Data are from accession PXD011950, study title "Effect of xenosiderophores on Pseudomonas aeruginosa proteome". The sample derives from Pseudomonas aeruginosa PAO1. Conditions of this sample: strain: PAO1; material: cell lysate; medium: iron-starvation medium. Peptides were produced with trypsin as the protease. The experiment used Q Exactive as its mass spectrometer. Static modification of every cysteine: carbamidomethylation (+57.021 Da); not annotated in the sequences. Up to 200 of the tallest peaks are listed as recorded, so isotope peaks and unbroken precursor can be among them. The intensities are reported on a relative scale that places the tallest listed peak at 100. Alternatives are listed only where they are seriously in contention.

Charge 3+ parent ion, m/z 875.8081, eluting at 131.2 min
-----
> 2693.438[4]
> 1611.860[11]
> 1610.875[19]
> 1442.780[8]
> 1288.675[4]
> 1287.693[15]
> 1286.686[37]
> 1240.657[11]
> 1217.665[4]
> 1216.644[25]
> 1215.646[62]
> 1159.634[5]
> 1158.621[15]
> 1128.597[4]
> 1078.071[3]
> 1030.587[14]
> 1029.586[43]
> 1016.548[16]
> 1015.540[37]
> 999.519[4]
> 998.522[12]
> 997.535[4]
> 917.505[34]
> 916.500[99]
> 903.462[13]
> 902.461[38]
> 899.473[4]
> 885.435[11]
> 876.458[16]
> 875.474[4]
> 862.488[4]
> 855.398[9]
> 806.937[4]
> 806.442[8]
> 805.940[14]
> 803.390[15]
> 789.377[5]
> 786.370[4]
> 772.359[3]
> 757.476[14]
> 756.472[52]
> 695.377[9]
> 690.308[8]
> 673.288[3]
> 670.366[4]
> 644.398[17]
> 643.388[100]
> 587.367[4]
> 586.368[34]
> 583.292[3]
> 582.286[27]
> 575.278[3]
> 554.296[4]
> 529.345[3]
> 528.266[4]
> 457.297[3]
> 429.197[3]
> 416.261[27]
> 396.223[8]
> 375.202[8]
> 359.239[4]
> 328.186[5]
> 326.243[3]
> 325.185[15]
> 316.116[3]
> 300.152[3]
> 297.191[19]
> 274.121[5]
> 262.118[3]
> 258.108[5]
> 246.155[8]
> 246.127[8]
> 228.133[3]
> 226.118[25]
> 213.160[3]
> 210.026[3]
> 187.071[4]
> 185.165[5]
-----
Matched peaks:
- y2, 246.155
- y3, 359.239
- y4, 416.261
- y5, 529.345
- y6, 586.368
- y7, 643.388
- y8, 756.472
- y9, 916.500
- y10, 1029.586
- y11, 1158.621
- y12, 1215.646
- y13, 1286.686
- y15, 1442.780
- y17, 1610.875
- y17^2, 805.940
- b2, 213.160
- b3, 328.186
- b5, 528.266
- b7, 789.377
- b8, 902.461
- b9, 1015.540
- b12, 1240.657
- y9-NH3, 899.473
- b8-NH3, 885.435
- b9-H2O, 997.535
- b9-NH3, 998.522
- a2, 185.165
- internal-DA, 187.071
- internal-PAG, 226.118
- internal-NL, 228.133
- internal-LC-CO, 246.127
- internal-AGE, 258.108
- internal-FN, 262.118
- internal-LC, 274.121
- internal-DAE, 316.116
- internal-PAGV, 325.185
- internal-FNL, 375.202
- internal-PAGVA, 396.223
- internal-LDAE, 429.197
- y6 isotope, 587.367
- y8 isotope, 757.476
- y17^2 isotope, 806.442
- y17^2 2nd isotope, 806.937
- b8 isotope, 903.462
- y9 isotope, 917.505
- b9-NH3 isotope, 999.519
- b9 isotope, 1016.548
- y10 isotope, 1030.587
- y11 isotope, 1159.634
- y12 isotope, 1216.644
- y13 isotope, 1287.693
Sequence: VLDAEFNLLPAGVAGELCIGGLGLAR
Estimated probability: 99%
Not ruled out: none
Mods: only the fixed ones
Mass error: +1.1 ppm
Protein: PvdL (pvdL, Q9I157)
Taxon: Pseudomonas aeruginosa
Observed mass: 2624.402 Da
Stretches of unproven order: V1-L2, A4-E5, F6-N7, P10-A11, A25-R26